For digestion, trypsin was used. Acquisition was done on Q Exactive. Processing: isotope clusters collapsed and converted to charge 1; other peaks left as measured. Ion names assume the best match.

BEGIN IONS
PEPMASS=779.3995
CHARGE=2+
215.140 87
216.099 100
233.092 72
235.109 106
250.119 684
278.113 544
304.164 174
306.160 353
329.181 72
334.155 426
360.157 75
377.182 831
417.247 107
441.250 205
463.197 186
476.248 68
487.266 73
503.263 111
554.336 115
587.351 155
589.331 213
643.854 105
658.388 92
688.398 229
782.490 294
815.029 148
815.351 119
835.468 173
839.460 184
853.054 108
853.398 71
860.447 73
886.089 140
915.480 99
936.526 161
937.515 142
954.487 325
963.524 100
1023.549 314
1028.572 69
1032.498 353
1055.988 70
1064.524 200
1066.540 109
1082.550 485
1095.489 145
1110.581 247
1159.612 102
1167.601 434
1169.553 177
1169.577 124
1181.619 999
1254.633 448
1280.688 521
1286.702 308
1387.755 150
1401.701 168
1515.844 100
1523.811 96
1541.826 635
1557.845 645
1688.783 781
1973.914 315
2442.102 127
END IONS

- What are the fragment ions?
  417.25 = y3 +LER, 587.35 = y5 +GL, 688.40 = y6 +T, 835.47 = y7 +F, 1023.55 = y9 +ST, 1110.58 = y10 +S, 1167.60 = y11 +G, 1401.70 = y13 +FS, 304.16 = b3 +GVF, 1254.63 = b13

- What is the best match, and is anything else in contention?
    GVFSGSSTFTGLLER (near certain)

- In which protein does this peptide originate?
  Hepatocyte growth factor-regulated tyrosine kinase substrate (NEMVEDRAFT_v1g182116, A7RUJ2), residues 2 to 16.

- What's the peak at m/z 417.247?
  The signal at m/z 417.247 corresponds to y3, namely the last 3 residues (LER), charge 1+.